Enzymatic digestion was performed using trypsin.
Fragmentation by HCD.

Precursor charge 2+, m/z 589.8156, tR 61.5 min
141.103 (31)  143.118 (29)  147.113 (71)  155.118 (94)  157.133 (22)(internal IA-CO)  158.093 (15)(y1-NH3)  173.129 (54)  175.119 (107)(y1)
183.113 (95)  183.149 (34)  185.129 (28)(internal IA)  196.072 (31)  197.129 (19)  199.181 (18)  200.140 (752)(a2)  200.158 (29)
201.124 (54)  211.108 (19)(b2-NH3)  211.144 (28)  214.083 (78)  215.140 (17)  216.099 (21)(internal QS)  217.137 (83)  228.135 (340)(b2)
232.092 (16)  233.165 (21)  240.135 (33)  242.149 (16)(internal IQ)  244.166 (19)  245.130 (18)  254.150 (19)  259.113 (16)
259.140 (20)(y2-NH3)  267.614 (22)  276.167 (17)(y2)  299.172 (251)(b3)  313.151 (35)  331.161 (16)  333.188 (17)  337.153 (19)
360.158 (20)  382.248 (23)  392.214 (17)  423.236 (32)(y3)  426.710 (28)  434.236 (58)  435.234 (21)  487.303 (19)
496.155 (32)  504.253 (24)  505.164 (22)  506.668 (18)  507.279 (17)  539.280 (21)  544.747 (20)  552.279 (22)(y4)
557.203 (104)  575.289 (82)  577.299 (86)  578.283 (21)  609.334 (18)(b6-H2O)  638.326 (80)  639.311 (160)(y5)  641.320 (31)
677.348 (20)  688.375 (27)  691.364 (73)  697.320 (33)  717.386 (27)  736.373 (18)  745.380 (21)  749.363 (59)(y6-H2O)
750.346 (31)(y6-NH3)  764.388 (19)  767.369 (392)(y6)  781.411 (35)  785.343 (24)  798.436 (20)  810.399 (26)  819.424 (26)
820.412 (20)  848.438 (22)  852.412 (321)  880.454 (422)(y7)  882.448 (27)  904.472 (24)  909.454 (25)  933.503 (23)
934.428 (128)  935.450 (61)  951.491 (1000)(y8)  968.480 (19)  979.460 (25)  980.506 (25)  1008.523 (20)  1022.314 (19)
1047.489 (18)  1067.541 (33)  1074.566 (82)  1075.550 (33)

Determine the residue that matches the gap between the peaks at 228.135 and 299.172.
Here the gap is 71.037, a match for alanine (A) with its residue mass of 71.037.

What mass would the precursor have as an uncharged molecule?
1177.617 Da, which is the difference m/z − 1.00728 multiplied by 2.

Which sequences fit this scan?
- NIAIQSQ(+0.98)FTR - fairly confident, 90%

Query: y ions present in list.
y1, y2, y3, y4, y5, y6, y7 and y8.

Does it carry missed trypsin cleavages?
None were missed.

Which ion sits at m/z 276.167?
m/z 276.167 corresponds to y2, i.e. the last 2 residues (TR), charge 1+.